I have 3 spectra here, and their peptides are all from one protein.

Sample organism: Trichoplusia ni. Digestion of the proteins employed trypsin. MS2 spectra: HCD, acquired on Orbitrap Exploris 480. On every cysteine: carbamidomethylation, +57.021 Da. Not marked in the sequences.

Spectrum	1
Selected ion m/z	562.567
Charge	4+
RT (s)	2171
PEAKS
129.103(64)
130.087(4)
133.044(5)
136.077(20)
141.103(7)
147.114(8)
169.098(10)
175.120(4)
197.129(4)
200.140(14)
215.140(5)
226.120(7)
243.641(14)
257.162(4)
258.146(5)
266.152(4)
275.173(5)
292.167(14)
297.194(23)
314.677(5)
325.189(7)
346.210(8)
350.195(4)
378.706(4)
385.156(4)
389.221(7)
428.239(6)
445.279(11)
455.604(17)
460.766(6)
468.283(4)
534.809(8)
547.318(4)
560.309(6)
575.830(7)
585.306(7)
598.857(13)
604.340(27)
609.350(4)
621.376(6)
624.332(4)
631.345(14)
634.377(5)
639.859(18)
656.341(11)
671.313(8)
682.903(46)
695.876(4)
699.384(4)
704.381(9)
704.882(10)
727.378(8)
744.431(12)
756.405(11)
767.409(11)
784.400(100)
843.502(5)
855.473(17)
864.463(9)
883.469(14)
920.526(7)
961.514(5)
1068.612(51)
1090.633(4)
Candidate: LGREEAAGVPAKPQVLADVAQK (99%)
Peak identities:
- 129.10: y(1)-H2O
- 130.09: y(1)-NH3
- 141.10: int(PA-CO)
- 147.11: y(1)
- 169.10: int(PA)
- 197.13: int(VP)
- 200.14: int(AK)
- 226.12: int(PQ)
- 257.16: y(2)-H2O
- 258.15: y(2)-NH3
- 275.17: y(2)
- 297.19: int(PAK)
- 325.19: int(PQV)
- 346.21: y(3)
- 445.28: y(4)
- 455.60: y(13)^3+
- 534.81: y(10)^2+
- 560.31: y(5)
- 585.31: b(5)
- 598.86: y(11)^2+
- 621.38: int(PAKPQV)
- 631.35: y(6)
- 634.38: y(12)^2+
- 656.34: b(6)
- 682.90: y(13)^2+
- 699.38: a(7)
- 727.38: b(7)
- 744.43: y(7)
- 756.41: a(8)
- 784.40: b(8)
- 843.50: y(8)
- 855.47: a(9)
- 883.47: b(9)
- 1068.61: y(10)

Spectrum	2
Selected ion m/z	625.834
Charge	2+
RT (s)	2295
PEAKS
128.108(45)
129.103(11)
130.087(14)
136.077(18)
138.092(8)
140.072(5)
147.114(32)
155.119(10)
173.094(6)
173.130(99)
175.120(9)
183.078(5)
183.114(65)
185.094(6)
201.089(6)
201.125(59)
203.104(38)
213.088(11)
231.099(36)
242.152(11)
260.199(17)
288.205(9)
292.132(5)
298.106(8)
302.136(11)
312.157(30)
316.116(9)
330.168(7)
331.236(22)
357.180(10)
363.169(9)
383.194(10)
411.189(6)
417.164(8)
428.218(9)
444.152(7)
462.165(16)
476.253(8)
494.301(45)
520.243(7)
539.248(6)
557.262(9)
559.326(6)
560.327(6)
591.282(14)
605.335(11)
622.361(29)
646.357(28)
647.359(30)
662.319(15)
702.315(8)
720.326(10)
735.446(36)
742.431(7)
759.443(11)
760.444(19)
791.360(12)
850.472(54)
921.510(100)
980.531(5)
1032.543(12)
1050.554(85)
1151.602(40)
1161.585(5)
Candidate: VTEADLQYAIK (99%)
Peak identities:
- 129.10: y(1)-H2O
- 130.09: y(1)-NH3
- 136.08: imm Y
- 147.11: y(1)
- 173.09: int(EA-CO)
- 173.13: a(2)
- 183.08: int(EA-H2O)
- 183.11: b(2)-H2O
- 201.09: int(EA)
- 201.13: b(2)
- 203.10: int(TE-CO)
- 213.09: int(TE-H2O)
- 231.10: int(TE)
- 242.15: int(LQ)
- 260.20: y(2)
- 292.13: int(QY)
- 298.11: int(EAD-H2O)
- 302.14: int(TEA)
- 312.16: b(3)-H2O
- 316.12: int(EAD)
- 330.17: b(3)
- 331.24: y(3)
- 357.18: int(DLQ)
- 363.17: int(QYA)
- 383.19: b(4)-H2O
- 417.16: int(TEAD)
- 428.22: int(ADLQ)
- 476.25: int(LQYA)
- 494.30: y(4)
- 520.24: int(DLQY)
- 605.34: y(5)-NH3
- 622.36: y(5)
- 735.45: y(6)
- 850.47: y(7)
- 921.51: y(8)
- 1032.54: y(9)-H2O
- 1050.55: y(9)
- 1151.60: y(10)

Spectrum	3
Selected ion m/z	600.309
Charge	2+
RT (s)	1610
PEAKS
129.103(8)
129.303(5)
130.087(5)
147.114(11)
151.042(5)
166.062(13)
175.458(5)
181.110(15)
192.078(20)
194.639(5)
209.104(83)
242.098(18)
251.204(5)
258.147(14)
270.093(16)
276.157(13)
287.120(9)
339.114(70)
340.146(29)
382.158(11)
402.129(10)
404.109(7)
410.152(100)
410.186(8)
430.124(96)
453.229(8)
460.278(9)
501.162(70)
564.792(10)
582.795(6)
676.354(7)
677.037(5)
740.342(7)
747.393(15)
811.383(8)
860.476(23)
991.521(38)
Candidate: AHMLASEAIEK (99%)
Peak identities:
- 129.10: y(1)-H2O
- 130.09: y(1)-NH3
- 147.11: y(1)
- 181.11: a(2)
- 209.10: b(2)
- 258.15: y(2)-H2O
- 276.16: y(2)
- 340.15: b(3)
- 453.23: b(4)
- 460.28: y(4)
- 564.79: y(10)^2+
- 676.35: y(6)
- 740.34: b(7)
- 747.39: y(7)
- 811.38: b(8)
- 860.48: y(8)
- 991.52: y(9)

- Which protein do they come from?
  Protein PTCD3 homolog, mitochondrial-like (LOC113508484, A0A7E5X4M0).

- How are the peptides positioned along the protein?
  VTEADLQYAIK (147-157), AHMLASEAIEK (257-267), LGREEAAGVPAKPQVLADVAQK (595-616).

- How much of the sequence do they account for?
  The peptides cover 44 of the 714 residues, i.e. 6%.